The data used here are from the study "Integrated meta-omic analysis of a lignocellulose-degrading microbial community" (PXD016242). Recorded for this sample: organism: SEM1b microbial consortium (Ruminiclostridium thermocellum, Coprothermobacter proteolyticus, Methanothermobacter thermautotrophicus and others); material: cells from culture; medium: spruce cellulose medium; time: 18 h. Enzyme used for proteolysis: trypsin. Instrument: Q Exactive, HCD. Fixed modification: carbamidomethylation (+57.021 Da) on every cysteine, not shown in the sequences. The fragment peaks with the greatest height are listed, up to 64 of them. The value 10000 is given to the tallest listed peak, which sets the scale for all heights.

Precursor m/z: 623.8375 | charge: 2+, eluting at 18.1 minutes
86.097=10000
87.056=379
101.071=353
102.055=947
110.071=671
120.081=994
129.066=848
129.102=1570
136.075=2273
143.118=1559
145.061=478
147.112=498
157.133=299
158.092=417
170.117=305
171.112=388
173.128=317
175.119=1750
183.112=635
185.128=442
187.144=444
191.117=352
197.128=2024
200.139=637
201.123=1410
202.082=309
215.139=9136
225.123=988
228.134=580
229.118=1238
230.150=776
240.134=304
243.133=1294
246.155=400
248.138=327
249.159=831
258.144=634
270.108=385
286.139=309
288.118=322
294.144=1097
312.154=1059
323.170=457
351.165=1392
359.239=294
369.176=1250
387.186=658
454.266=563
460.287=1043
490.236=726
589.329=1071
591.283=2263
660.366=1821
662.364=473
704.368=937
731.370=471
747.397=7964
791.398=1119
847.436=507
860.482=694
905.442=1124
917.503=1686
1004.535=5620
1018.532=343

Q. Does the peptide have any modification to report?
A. Negative.

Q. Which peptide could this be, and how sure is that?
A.
* EISGISAETLAR | 99%

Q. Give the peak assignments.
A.
| m/z | ion |
|---|---|
| 86.097 | imm. L/I |
| 215.139 | a2+ |
| 747.397 | y7+ |
| 1004.535 | y10+ |
| 660.366 | y6+ |
| 175.119 | y1+ |
| 917.503 | y9+ |
| 143.118 | internal-GI-CO |
| 201.123 | internal-IS |
| 243.133 | b2+ |
| 369.176 | b4-H2O+ |
| 589.329 | y5+ |
| 312.154 | b3-H2O+ |
| 460.287 | y4+ |
| 225.123 | b2-H2O+ |
| 102.055 | a1+ |
| 860.482 | y8+ |
| 387.186 | b4+ |
| 183.112 | internal-IS-H2O |
| 258.144 | internal-ISG |
| 145.061 | internal-SG |
| 185.128 | internal-LA |
| 158.092 | y1-NH3+ |
| 246.155 | y2+ |
| 171.112 | internal-GI |
| 270.108 | internal-SAE-H2O |
| 288.118 | internal-SAE |
| 173.128 | internal-IS-CO |
| 240.134 | internal-ISG-H2O |
| 157.133 | internal-LA-CO |
| 359.239 | y3+ |

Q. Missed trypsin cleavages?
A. No missed sites.

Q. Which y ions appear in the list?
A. y1, y2, y3, y4, y5, y6, y7, y8, y9 and y10.

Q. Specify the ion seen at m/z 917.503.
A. The peak at m/z 917.503 is y9+: the last 9 residues (GISAETLAR), charge 1+.

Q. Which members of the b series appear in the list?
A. b2 and b4.